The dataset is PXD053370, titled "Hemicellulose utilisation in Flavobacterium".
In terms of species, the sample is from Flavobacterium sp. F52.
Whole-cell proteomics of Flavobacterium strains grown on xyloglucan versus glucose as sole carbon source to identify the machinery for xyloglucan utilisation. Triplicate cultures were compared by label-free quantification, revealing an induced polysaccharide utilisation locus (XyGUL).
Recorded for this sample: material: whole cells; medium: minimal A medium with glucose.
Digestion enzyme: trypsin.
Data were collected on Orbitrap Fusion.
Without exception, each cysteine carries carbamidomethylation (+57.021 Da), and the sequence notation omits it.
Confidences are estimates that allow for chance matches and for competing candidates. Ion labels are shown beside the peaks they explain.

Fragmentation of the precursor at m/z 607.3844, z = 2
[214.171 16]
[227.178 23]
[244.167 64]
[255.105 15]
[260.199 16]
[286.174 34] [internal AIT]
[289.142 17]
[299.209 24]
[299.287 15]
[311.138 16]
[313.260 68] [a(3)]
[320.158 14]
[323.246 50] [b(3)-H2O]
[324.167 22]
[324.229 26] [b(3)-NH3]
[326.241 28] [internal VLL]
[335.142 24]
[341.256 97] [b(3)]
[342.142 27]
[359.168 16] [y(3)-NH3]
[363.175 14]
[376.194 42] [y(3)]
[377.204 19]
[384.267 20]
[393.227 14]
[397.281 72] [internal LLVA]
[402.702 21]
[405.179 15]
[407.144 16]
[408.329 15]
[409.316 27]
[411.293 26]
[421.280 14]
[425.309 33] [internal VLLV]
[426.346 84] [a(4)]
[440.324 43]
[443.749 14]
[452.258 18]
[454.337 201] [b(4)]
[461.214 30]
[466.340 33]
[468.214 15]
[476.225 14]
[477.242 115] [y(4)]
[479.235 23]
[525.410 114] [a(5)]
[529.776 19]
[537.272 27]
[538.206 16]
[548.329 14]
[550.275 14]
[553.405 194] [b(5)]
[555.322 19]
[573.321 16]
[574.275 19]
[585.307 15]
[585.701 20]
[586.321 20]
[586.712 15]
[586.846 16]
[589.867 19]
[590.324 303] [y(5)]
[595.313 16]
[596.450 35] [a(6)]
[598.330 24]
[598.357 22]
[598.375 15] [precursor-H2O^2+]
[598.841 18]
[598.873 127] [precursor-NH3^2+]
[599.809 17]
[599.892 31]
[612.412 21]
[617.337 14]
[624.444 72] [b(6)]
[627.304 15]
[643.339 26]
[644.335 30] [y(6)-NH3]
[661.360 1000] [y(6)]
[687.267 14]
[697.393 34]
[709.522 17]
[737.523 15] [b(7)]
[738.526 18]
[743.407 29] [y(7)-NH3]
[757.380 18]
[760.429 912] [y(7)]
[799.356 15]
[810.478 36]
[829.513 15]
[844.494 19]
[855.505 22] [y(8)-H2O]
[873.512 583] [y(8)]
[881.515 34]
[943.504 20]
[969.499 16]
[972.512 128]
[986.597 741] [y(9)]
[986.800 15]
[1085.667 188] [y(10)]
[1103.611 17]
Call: KVLLVAITSNR
P(correct): 75%
Alternative assignments: KVLIVAITSNR - 25%
The I/L forms fit the peaks equally well.
Precursor neutral mass: 1212.754 Da
Likely interfering peptide: GEFAIAAVTAHK, 2+, precursor 607.83. Ions: b(4) 405.179, y(5) 555.322, y(7) 697.393, y(8) 810.478, y(9) 881.515